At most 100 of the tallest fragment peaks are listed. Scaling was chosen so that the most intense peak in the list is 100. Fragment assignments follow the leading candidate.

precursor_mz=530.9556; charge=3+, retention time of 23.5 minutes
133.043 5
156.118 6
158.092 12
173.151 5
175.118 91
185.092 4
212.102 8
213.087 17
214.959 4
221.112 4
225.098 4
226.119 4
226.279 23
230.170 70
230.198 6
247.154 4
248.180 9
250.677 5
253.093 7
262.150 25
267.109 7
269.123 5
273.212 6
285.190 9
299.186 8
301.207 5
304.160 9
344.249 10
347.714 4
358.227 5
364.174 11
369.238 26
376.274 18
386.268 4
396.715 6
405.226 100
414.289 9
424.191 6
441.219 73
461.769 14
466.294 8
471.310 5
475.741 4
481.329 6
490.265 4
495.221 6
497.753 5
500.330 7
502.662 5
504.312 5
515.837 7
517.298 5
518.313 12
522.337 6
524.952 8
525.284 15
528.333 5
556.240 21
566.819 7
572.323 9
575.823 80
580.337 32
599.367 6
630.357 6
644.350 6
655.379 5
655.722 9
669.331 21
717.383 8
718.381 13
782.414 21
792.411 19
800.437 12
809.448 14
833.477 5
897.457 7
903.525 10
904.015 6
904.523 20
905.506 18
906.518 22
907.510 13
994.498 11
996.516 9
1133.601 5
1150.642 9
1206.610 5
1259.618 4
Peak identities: 175.118 (y1+ +R), 304.160 (y2+ +E), 441.219 (y3+ +H), 221.112 (y3++), 556.240 (y4+ +D), 669.331 (y5+ +L), 782.414 (y6+ +I), 897.457 (y7+ +D), 994.498 (y8+ +P), 497.753 (y8++), 386.268 (b1+ +[TMT6plex]-R), 299.186 (b3++ +PN), 347.714 (b4++ +P), 809.448 (b5+ +D), 405.226 (b5++), 461.769 (b6++ +I), 518.313 (b7++ +L), 1150.642 (b8+ +D), 575.823 (b8++), 644.350 (b9++ +H), 158.092 (y1-NH3+), 424.191 (y3-NH3+), 466.294 (b2-NH3+), 580.337 (b3-NH3+), 792.411 (b5-NH3+), 396.715 (b5-NH3++), 904.523 (b6-H2O+), 905.506 (b6-NH3+), 1133.601 (b8-NH3+), 566.819 (b8-H2O++), 524.952 (precursor-H2O+++), 525.284 (precursor-NH3+++), 185.092 (internal PD-CO), 212.102 (internal PN), 213.087 (internal PD), 225.098 (internal DH-CO), 253.093 (internal DH), 267.109 (internal HE), 495.221 (internal LDHE), 230.170 (whole tag)
Ranked matches:
#1 [TMT6plex]-RPNPDILDHER (confidence 0.99)
Modifications: a TMT 6/10/11-plex tag on the N-terminus
Cleavages seen: 9 of 10
Order not fixed by the main ion series: P2-N3

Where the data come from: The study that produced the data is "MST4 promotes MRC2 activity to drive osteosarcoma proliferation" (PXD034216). The biological material was derived from Homo sapiens. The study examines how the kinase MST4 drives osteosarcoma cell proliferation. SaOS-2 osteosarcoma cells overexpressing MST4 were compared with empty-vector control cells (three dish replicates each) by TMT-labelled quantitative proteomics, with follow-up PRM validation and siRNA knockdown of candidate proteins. Sample details: strain: SaOS-2; material: osteosarcoma cells; tmt mix: MST4 overexpression and empty vector control, three replicates each. The protease used was trypsin. Acquired on Orbitrap Fusion with HCD.